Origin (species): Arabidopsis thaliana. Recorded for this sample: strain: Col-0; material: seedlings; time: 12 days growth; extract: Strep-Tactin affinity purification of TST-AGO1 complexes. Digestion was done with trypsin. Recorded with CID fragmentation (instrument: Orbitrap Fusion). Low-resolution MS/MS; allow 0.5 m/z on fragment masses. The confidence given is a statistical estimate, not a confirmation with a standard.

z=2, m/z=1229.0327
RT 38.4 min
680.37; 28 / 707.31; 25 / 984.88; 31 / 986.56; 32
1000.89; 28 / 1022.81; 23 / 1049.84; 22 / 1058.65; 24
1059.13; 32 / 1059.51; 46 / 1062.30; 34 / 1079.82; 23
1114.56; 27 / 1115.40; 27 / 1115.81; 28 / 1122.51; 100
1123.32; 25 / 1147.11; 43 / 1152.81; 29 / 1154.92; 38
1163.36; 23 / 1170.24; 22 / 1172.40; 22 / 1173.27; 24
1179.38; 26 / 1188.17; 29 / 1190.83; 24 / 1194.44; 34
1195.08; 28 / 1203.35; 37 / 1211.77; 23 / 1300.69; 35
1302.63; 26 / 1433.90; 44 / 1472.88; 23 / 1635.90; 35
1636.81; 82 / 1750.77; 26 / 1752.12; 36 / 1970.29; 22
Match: VDNGASYDYGDNKGFSSYPSEGK
Probability: 90%
Runners-up: n/a
Molecular formula: C106H149N27O41
Theoretical neutral mass: 2456.0404 Da
Precursor mass error: +4.2 ppm
Matched intensity: 17%
Bond coverage: 7 of 22
Assignments: {"y12": 1300.69, "y15": 1635.90, "y18++": 1000.89, "y6": 680.37, "y16": 1750.77, "b7": 707.31, "y10": 1058.65, "y14": 1472.88}